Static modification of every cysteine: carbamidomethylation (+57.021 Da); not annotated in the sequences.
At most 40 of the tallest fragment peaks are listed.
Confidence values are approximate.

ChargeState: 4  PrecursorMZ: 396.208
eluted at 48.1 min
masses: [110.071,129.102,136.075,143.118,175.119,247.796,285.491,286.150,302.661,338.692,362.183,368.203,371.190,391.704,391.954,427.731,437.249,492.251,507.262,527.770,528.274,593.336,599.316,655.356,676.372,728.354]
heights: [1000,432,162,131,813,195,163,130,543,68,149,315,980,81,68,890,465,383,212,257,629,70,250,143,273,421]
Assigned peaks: y1 = 175.119 | y5++ = 302.661 | y6++ = 371.190 | y6+++ = 247.796 | y7++ = 427.731 | y7+++ = 285.491 | y8++ = 492.251 | y9++ = 527.770 | b2 = 286.150 | b4 = 528.274 | b5 = 599.316 | b6 = 728.354 | y6-H2O++ = 362.183 | prec-H2O++++ = 391.704 | prec-NH3++++ = 391.954 | immonium H = 110.071
Match: ERLEAELHTGRDR (prob. 99%)
Modifications: none; Formula: C64H108N24O23; Theoretical neutral mass: 1580.8019 Da; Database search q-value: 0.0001; Protein: RNA polymerase-associated protein RapA (rapA, Q88NR0); Protein positions: 657-669; Species: Pseudomonas putida; Observed mass: 1580.803 Da

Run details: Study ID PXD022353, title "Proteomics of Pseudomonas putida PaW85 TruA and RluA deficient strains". Taxonomy: Pseudomonas putida KT2440. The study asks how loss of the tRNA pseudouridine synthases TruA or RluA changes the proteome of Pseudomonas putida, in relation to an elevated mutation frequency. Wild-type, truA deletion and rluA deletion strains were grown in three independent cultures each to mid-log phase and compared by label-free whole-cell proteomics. Conditions of this sample: strain: PaW85 (KT2440 isogenic); material: whole cells; genotype: wild type; medium: M9 glucose + casamino acids; time: mid-log phase. Digested with trypsin. The mass spectrometer was LTQ Orbitrap XL.